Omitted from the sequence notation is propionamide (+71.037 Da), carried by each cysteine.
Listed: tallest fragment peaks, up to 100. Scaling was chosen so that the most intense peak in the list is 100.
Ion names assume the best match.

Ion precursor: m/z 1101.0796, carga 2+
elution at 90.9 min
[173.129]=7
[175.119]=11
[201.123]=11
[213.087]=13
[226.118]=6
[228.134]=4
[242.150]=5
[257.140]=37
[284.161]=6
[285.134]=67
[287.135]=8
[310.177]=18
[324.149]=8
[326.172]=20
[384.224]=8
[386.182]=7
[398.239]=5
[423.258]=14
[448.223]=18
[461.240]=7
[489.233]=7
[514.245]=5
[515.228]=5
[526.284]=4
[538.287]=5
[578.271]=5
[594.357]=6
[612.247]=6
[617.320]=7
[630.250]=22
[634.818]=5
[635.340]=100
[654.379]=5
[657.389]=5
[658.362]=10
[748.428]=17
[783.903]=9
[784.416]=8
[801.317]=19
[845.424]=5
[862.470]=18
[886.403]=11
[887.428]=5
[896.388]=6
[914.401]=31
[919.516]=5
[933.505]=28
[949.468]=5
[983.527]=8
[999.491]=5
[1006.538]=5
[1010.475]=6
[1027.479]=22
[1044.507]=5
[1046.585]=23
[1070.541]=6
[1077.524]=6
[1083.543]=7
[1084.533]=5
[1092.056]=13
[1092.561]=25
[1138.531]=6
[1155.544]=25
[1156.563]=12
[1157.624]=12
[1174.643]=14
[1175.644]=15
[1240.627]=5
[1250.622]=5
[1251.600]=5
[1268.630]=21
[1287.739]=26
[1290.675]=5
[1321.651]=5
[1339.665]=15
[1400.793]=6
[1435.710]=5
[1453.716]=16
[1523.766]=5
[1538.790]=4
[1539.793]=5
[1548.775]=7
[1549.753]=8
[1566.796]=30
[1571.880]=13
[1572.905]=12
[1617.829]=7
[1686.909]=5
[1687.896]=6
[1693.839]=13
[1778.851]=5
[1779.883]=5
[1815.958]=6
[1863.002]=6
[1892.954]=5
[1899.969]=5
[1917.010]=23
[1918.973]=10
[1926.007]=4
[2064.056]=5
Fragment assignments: y5 635.340 | b2 285.134 | a2 257.140 | b8 914.401 | b14 1566.796 | y8 933.505 | y11 1287.739 | b10 1155.544 | precursor-NH3²⁺ 1092.561 | y9 1046.585 | y17 1917.010 | b5 630.250 | b9 1027.479 | b11 1268.630 | int. LPD 326.172 | b7 801.317 | y7 862.470 | y2 310.177 | y6 748.428 | b13 1453.716 | y10+i 1175.644 | b12 1339.665 | y3 423.258 | y10 1174.643 | y14 1571.880 | int. PD 213.087 | precursor-H2O²⁺ 1092.056 | y10-NH3 1157.624 | a8 886.403 | b14²⁺ 783.903 | b14-NH3 1549.753 | b3 386.182 | y5-H2O 617.320 | b14-H2O 1548.775 | int. PDLY 489.233 | b8-H2O 896.388 | b10-NH3 1138.531 | y16 1815.958 | y12 1400.793 | b9-NH3 1010.475 | b5-H2O 612.247 | b9²⁺ 514.245 | y17-NH3 1899.969 | b13-H2O 1435.710 | int. GNIL 398.239 | y15 1686.909 | b4 515.228 | b11-H2O 1250.622 | a14+i 1539.793 | b11-NH3 1251.600 | b11²⁺ 634.818 | a11 1240.627 | b16 1778.851 | y7-NH3 845.424 | a9 999.491 | y4 538.287 | b10²⁺ 578.271 | y18 2064.056 | b12-H2O 1321.651 | int. LQ 242.150 | a14 1538.790 | int. NI 228.134
Sequence: HFTEDGNILQLANLPDLYK
Assignment confidence: 90%
Close rivals: n/a
Monoisotopic mass: 2200.1164 Da
Intensity explained: 76%
Backbone bonds with an ion: 16 of 18
Source protein: DNA mismatch repair protein Mlh1 (MLH1, P40692)
Location: 733-751
Protein's organism: Homo sapiens

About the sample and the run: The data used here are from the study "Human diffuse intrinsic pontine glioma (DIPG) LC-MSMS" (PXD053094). Material from Homo sapiens was analysed. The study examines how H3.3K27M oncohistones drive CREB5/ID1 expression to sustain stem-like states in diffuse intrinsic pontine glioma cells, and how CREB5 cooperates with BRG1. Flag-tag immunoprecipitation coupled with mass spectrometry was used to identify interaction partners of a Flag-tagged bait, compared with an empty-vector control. Conditions of this sample: material: anti-Flag immunoprecipitate from whole-cell lysate; extract: Flag affinity pull-down, SDS-PAGE gel bands. Protease for the digest: trypsin. The peptide ions were fragmented by HCD; the mass spectrometer was Q Exactive HF.